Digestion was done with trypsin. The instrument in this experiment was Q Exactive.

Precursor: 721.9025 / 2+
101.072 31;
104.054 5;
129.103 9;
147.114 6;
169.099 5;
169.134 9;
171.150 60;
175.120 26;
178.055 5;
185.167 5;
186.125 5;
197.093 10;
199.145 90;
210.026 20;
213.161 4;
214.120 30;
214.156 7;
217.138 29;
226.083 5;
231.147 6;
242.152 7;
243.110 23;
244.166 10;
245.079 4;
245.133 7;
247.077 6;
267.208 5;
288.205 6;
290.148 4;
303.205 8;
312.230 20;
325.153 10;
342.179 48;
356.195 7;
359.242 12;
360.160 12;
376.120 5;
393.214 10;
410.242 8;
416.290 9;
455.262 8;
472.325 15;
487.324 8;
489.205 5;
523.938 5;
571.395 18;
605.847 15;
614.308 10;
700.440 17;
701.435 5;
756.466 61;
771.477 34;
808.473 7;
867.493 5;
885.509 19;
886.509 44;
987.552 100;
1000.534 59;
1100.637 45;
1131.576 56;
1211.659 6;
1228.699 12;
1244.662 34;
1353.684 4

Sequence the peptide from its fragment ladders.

Charge 2+ and m/z 721.9025 put the neutral mass of the precursor at 1441.790 Da.

The y ladder begins at 19.018 (water plus a proton) and is read from the C-terminus:
y1 147.114: +128.096 = K
y ion 303.205: +156.091 = possibly R, or G + V (order not shown)
y ion 416.290: +113.085 = L/I
y ion 487.324: +71.034 = A
y ion 756.466: +269.142 = an unassigned stretch
y ion 885.509: +129.043 = E
y ion 1000.534: +115.025 = D
y ion 1131.576: +131.042 = M
y ion 1244.662: +113.086 = L/I
How far from the last y ion to MH+? 198.14 = maybe V + V

b ions in order from the N-terminus, measured from a proton (1.007):
b2 199.145: +198.138 = maybe V + V
b3 312.230: +113.085 = L/I

These singly charged ions give only part of the sequence: [198.138]LMDE[269.142]AL[156.091]K. I and L are not distinguished.

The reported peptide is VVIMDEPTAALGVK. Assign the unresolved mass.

VV accounts for the 198.138 gap (calc. 198.137).
PTA accounts for the 269.142 gap (calc. 269.138).
GV accounts for the 156.091 gap (calc. 156.090).
The peptide's calculated mass is 1441.785 Da.

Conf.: 99%
What each peak is:
b2: 199.15
y8: 756.47
a2: 171.15
y10: 1000.53
y11: 1131.58
y12: 1244.66
b3: 312.23
y9: 885.51
internal-IMD: 360.16
y4: 416.29
y1-H2O: 129.10
y3: 303.21
y5: 487.32
internal-ALG: 242.15
y1: 147.11
y9-H2O: 867.49
internal-MDE: 376.12
internal-IMDE: 489.21
M immonium: 104.05
Likely co-fragmented peptide: VNQLTDAEVLAIR, charge 2, m/z 721.40; its peaks: y1 175.12, b2 214.12, y2 288.21, b3 342.18, y3 359.24, b4 455.26, y4 472.33, y5 571.40, y6 700.44, y7 771.48, y8 886.51, y9 987.55, y10 1100.64, y11 1228.70